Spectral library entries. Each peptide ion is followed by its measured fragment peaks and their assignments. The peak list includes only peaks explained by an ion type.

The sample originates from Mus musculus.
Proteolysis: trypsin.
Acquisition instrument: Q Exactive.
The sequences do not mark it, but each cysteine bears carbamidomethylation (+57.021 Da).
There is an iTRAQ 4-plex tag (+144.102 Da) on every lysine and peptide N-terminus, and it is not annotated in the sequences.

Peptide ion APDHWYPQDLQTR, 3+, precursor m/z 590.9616
	picco 110.0710: 177 imm. H
	picco 136.0760: 216 imm. Y
	picco 145.1090: 240 intact tag
	picco 158.0920: 56 y1-17
	picco 159.0920: 985 imm. W
	picco 175.1190: 253 y1
	picco 216.1450: 89 b1
	picco 226.1190: 125 internal PQ
	picco 283.1460: 226 b4^2+
	picco 341.1450: 113 internal PQD
	picco 350.1460: 109 internal PDH
	picco 376.1860: 203 b5^2+
	picco 428.2260: 479 b3
	picco 517.3100: 287 y4
	picco 537.2900: 190 a4
	picco 565.2860: 639 b4
	picco 632.3370: 182 y5
	picco 743.3700: 86 y6-17
	picco 760.3950: 178 y6
	picco 840.4210: 70 y7-17
	picco 857.4480: 999 y7
	picco 1020.5130: 185 y8
Confidence in the match: secure

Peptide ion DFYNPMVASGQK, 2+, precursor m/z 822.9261
	picco 120.0810: 359 imm. F
	picco 136.0760: 653 imm. Y
	picco 145.1090: 967 intact tag
	picco 260.1360: 937 b1
	picco 291.2150: 999 y1
	picco 407.2050: 344 b2
	picco 476.2950: 197 y3
	picco 542.2720: 333 a3
	picco 563.3280: 459 y4
	picco 570.2670: 120 b3
	picco 634.3660: 543 y5
	picco 684.3110: 359 b4
	picco 733.4330: 170 y6
	picco 961.5290: 324 y8
Confidence in the match: probable

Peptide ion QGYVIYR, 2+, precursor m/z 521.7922
	picco 112.0870: 44 imm. R-17
	picco 136.0760: 325 imm. Y
	picco 145.1090: 598 intact tag
	picco 158.0920: 173 y1-17
	picco 175.1190: 780 y1
	picco 221.0920: 41 internal GY
	picco 245.1720: 128 a1
	picco 249.1590: 53 internal IY-28
	picco 273.1670: 186 b1
	picco 277.1550: 52 internal IY
	picco 320.1600: 172 internal GYV
	picco 321.1550: 353 y2-17
	picco 338.1820: 106 y2
	picco 433.2450: 45 internal GYVI
	picco 434.2390: 95 y3-17
	picco 451.2660: 114 y3
	picco 465.2570: 170 a3
	picco 493.2530: 382 b3
	picco 513.2800: 339 precursor-17^2+
	picco 533.3090: 40 y4-17
	picco 550.3350: 153 y4
	picco 564.3250: 114 a4
	picco 575.2940: 75 b4-17
	picco 592.3220: 601 b4
	picco 688.3780: 36 b5-17
	picco 705.4060: 218 b5
	picco 713.3970: 87 y5
	picco 770.4190: 999 y6
Confidence in the match: secure